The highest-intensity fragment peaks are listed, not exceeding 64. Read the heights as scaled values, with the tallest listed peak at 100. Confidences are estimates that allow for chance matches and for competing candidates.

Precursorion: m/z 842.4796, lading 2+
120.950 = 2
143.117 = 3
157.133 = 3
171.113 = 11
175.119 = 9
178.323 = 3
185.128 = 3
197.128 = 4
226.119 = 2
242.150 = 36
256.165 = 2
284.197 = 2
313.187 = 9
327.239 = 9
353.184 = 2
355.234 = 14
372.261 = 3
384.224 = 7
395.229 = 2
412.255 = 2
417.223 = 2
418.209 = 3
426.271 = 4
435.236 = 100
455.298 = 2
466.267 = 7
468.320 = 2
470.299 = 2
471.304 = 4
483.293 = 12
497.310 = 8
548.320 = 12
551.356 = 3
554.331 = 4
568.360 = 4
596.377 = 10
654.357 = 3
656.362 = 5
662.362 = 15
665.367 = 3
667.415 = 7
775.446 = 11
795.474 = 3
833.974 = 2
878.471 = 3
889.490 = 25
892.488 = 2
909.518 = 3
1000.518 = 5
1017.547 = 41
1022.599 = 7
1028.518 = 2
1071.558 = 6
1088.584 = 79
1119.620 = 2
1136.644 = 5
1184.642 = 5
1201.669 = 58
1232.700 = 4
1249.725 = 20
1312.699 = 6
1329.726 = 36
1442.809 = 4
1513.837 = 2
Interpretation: VAALQLAQNLNIPYR
Posterior probability: 99%
Mods: none; Formula: C76H126N22O21; Calculated monoisotopic mass: 1682.9468 Da; Matched intensity: 91%; Cleavages seen: 12 of 14; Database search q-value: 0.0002; Precursor neutral mass: 1682.945 Da
Fragment matches: y1 +R 175.119; y3 +PY 435.236; y4 +I 548.320; y5 +N 662.362; y6 +L 775.446; y7 +N 889.490; y8 +Q 1017.547; y9 +A 1088.584; y10 +L 1201.669; y11 +Q 1329.726; y11 2+ 665.367; y12 +L 1442.809; y13 +A 1513.837; b2 +VA 171.113; b3 +A 242.150; b4 +L 355.234; b5 +Q 483.293; b6 +L 596.377; b7 +A 667.415; b8 +Q 795.474; b9 +N 909.518; b10 +L 1022.599; b11 +N 1136.644; b12 +I 1249.725; y3-H2O 417.223; y3-NH3 418.209; y8-NH3 1000.518; y9-NH3 1071.558; y10-NH3 1184.642; y11-NH3 1312.699; b5-NH3 466.267; b9-NH3 892.488; b11-NH3 1119.620; b12-NH3 1232.700; a2 143.117; a4 327.239; a5 455.298; precursor-NH3 2+ 833.974; int AL-CO 157.133; int AL 185.128; int AAL 256.165; int ALQ 313.187; int AALQ 384.224; int ALQL 426.271

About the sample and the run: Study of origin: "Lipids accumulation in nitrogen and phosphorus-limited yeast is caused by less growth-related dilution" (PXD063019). The study's record names Yarrowia lipolytica and Rhodotorula toruloides. Recorded for this sample: strain: IFO0880; material: cells; method: label-free data-dependent acquisition, Orbitrap Fusion Lumos. Digestion enzyme: trypsin. Peptide fragmentation: HCD.